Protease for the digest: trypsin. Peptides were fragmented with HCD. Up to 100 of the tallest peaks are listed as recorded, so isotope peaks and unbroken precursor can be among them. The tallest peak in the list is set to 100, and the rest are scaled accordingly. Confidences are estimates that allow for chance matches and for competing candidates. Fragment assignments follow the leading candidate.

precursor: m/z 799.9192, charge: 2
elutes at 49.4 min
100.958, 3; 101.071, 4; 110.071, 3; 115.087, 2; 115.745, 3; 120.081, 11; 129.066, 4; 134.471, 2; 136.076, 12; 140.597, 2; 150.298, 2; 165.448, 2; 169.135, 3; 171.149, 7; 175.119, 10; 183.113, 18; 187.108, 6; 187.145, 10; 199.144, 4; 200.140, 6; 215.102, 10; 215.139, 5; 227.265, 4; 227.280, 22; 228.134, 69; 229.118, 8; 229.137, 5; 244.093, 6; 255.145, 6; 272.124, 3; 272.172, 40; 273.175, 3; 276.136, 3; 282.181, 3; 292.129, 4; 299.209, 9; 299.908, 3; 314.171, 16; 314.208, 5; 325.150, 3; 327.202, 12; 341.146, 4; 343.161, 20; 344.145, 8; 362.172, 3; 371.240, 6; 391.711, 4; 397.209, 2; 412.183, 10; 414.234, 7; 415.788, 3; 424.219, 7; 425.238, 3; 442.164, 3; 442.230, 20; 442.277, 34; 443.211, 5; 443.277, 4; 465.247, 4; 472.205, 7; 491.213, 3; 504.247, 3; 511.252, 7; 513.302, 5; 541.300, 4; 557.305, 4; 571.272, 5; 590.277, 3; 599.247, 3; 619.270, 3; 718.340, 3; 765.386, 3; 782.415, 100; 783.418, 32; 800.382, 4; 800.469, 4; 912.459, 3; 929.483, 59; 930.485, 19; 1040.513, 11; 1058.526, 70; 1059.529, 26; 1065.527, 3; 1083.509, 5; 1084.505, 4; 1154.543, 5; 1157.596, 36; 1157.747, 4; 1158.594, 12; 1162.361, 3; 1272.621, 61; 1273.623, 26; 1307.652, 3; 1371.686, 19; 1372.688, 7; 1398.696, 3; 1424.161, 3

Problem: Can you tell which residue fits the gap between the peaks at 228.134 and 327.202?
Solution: Gap of 99.068 observed, consistent with residue mass 99.068 for valine (V).

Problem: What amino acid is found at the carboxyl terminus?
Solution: Arginine, i.e. R.

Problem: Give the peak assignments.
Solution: y1 +R at 175.119 | y2 +P at 272.172 | y3 +V at 371.240 | y4 +A at 442.277 | y5 +D at 557.305 | y7 +PQ at 782.415 | y7^2+ at 391.711 | y8 +F at 929.483 | y8^2+ at 465.247 | y9 +E at 1058.526 | y10 +V at 1157.596 | y11 +D at 1272.621 | y12 +V at 1371.686 | b2 +GA at 129.066 | b3 +V at 228.134 | b4 +V at 327.202 | b5 +D at 442.230 | b6 +V at 541.300 | y2-NH3 at 255.145 | y7-NH3 at 765.386 | y8-NH3 at 912.459 | y9-H2O at 1040.513 | b5-H2O at 424.219 | a2 at 101.071 | a3 at 200.140 | a4 at 299.209 | a5 at 414.234 | a6 at 513.302 | internal VV-CO at 171.149 | internal VD-CO at 187.108 | internal VV at 199.144 | internal VD at 215.102 | internal VE at 229.118 | internal QD at 244.093 | internal VVD at 314.171 | internal PQD at 341.146 | internal DVE at 344.145 | internal PQDA at 412.183 | internal VDVE at 443.211 | internal DVEF at 491.213 | internal PQDAV at 511.252 | imm. F at 120.081 | b3 M+1 at 229.137 | y2 M+1 at 273.175 | y4 M+1 at 443.277 | y7 M+1 at 783.418 | y8 M+1 at 930.485 | y9 M+1 at 1059.529 | y10 M+1 at 1158.594 | y11 M+1 at 1273.623 | y12 M+1 at 1372.688

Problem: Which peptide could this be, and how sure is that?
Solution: GAVVDVEFPQDAVPR
Confidence in the match: fairly high

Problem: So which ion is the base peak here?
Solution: The identity of the m/z 782.415 peak is y7: the last 7 residues (PQDAVPR), charge 1+.

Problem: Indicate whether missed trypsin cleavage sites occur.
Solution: The peptide contains none.

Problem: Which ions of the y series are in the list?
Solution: y1, y2, y3, y4, y5, y7, y8, y9, y10, y11 and y12.